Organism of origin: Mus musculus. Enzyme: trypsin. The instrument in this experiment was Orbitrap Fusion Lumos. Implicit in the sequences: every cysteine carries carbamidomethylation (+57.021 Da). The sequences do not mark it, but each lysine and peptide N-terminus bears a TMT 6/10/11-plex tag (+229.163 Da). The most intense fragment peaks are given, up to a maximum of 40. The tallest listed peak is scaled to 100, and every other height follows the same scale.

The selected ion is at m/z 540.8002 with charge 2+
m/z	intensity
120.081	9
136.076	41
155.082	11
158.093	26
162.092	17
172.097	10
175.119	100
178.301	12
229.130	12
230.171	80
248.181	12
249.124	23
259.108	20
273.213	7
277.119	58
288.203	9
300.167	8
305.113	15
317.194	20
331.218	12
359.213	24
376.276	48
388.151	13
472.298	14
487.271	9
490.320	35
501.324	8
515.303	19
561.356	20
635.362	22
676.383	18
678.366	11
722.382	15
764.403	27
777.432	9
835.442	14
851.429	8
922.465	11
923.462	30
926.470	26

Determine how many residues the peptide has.
A total of 7 residues.

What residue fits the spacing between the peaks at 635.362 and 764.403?
For a gap of 129.041, the match is glutamate (E), with residue mass 129.043.

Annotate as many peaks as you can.
175.12 -> y1, 317.19 -> y3, 722.38 -> y6, 359.21 -> b1, 472.30 -> b2, 635.36 -> b3, 764.40 -> b4, 835.44 -> b5, 158.09 -> y1-17, 229.13 -> y2-17, 300.17 -> y3-17, 331.22 -> a1, 136.08 -> immonium Y, 230.17 -> intact tag

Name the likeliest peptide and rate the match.
ELYEAAR
Certainty: 0.95

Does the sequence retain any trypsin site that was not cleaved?
None were missed.

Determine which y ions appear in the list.
y1, y3 and y6.

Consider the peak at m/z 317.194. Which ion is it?
m/z 317.194 represents y3, namely the last 3 residues (AAR), charge 1+.

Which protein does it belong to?
Calmodulin-binding transcription activator 1 (Camta1, A2A891), residues 1525 to 1531 (other genes whose proteins hold it: 1).